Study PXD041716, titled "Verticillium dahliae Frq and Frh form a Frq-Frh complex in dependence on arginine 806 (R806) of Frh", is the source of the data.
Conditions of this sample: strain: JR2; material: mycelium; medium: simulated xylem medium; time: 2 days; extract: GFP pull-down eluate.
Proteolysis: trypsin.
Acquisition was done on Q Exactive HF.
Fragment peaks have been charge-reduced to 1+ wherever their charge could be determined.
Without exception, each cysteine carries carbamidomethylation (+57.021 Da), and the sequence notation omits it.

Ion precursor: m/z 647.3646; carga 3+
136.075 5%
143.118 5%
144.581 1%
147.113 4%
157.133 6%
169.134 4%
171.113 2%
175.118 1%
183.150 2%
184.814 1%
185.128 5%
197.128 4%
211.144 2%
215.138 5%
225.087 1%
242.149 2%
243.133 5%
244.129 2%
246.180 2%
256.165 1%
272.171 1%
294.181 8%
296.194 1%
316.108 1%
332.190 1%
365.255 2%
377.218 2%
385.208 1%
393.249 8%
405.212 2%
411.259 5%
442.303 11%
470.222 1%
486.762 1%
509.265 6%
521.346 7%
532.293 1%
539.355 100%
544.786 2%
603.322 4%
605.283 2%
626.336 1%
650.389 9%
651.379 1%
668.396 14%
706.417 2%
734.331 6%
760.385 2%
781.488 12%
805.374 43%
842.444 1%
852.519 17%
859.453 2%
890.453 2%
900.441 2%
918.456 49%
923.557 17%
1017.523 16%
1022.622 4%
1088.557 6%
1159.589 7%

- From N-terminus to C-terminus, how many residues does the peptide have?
  18 residues in total.

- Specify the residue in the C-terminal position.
  It is lysine (K).

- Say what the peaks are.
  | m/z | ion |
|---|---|
| 143.118 | int(VA-CO) |
| 147.113 | y1 |
| 157.133 | int(AI-CO) |
| 169.134 | int(PV-CO) |
| 171.113 | int(VA) |
| 185.128 | int(AI) |
| 197.128 | int(PV) |
| 215.138 | int(LE-CO) |
| 242.149 | int(VAA) |
| 243.133 | int(LE) |
| 244.129 | b2 |
| 246.180 | y2 |
| 256.165 | int(AAL) |
| 294.181 | int(PPV) |
| 296.194 | int(PVV) |
| 385.208 | int(AALE) |
| 393.249 | int(PPVV) |
| 442.303 | y4 |
| 509.265 | b9^2+ |
| 539.355 | y5 |
| 544.786 | b10^2+ |
| 605.283 | b5 |
| 650.389 | y6-H2O |
| 651.379 | y6-NH3 |
| 668.396 | y6 |
| 734.331 | b6 |
| 781.488 | y7 |
| 805.374 | b7 |
| 852.519 | y8 |
| 900.441 | b8-H2O |
| 918.456 | b8 |
| 923.557 | y9 |
| 1017.523 | b9 |
| 1022.622 | y10 |
| 1088.557 | b10 |
| 1159.589 | b11 |

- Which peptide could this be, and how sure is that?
  KDVFDEAIVAALEPPVVK
Confidence: 0.99